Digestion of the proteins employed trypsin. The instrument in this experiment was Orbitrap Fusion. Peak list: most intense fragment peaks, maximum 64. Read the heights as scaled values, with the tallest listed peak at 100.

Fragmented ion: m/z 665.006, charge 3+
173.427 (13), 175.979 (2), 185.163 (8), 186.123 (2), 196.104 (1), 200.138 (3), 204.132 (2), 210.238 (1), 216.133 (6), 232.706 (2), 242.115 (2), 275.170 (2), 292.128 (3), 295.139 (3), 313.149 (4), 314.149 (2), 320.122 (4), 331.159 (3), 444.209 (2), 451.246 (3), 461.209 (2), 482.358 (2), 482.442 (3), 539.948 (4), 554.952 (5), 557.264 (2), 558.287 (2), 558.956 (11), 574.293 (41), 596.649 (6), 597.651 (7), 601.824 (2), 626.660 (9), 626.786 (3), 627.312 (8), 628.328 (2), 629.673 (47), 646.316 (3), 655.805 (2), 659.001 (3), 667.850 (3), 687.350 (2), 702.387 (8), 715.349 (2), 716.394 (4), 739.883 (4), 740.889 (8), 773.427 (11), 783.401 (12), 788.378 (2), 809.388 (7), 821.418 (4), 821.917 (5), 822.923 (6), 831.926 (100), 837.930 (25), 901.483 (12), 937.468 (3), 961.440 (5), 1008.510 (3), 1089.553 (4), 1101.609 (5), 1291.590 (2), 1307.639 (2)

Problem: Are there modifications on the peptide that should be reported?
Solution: Negative.

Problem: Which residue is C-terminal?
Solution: The residue is arginine (R).

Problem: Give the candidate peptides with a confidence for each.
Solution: DSKPSFETSIQAKPTSNR
How sure: 0.99

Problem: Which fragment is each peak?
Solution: 200.138: int AK; 216.133: int SK; 313.149: b3-H2O; 331.159: b3; 451.246: y8^2; 554.952: y15^3; 557.264: y5-NH3; 574.293: y5; 597.651: y16^3; 601.824: y11^2; 626.660: y17^3; 646.316: b12^2; 659.001: precursor-H2O^3; 702.387: y6; 739.883: y13^2; 773.427: y7; 783.401: y14^2; 822.923: y15-H2O^2; 831.926: y15^2; 901.483: y8; 1101.609: y10